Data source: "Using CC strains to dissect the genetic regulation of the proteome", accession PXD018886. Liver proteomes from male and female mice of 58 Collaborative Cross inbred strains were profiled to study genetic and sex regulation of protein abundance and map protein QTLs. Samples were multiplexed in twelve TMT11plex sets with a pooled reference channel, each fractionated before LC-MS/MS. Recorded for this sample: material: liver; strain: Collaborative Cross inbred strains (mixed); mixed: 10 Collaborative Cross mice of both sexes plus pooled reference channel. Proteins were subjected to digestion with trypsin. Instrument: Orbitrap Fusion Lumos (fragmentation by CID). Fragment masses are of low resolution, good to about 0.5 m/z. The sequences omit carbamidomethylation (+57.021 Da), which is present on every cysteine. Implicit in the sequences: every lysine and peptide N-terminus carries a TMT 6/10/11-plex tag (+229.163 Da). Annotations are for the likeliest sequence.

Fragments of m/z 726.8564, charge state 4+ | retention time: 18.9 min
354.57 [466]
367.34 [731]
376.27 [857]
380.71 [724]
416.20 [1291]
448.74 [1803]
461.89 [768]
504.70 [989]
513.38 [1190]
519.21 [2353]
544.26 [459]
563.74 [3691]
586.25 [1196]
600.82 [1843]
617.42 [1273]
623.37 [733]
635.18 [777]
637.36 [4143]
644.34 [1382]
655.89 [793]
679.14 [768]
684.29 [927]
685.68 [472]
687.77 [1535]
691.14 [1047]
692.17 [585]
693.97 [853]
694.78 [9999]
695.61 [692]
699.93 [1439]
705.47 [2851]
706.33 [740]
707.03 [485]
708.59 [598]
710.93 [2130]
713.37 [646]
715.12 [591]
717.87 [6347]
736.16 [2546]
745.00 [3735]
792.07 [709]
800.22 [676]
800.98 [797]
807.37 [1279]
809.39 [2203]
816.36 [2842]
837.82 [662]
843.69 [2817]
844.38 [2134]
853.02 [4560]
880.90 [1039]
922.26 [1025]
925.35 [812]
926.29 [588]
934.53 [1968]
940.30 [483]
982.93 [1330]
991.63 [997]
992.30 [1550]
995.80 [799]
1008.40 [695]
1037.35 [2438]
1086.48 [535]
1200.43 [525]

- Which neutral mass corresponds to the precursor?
  Computed: 2903.396 Da. Method: (m/z − 1.00728) × 4.

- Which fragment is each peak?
  376.27 = y1+, 367.34 = y2++, 448.74 = y3++, 513.38 = y4++, 563.74 = y5++, 637.36 = y6++, 745.00 = y8++, 809.39 = y9++, 853.02 = y10++, 934.53 = y11++, 992.30 = y12++, 544.26 = b3+, 691.14 = b4+, 922.26 = b6+, 1037.35 = b7+, 1200.43 = b8+, 644.34 = b9++, 816.36 = b12++, 940.30 = b14++, 1086.48 = b16++, 699.93 = b10-H2O++, 807.37 = b12-H2O++, 880.90 = b13-H2O++, 692.17 = b4+ isotope

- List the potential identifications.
  GQEM(ox)CADYSENTFTEYKK - 99%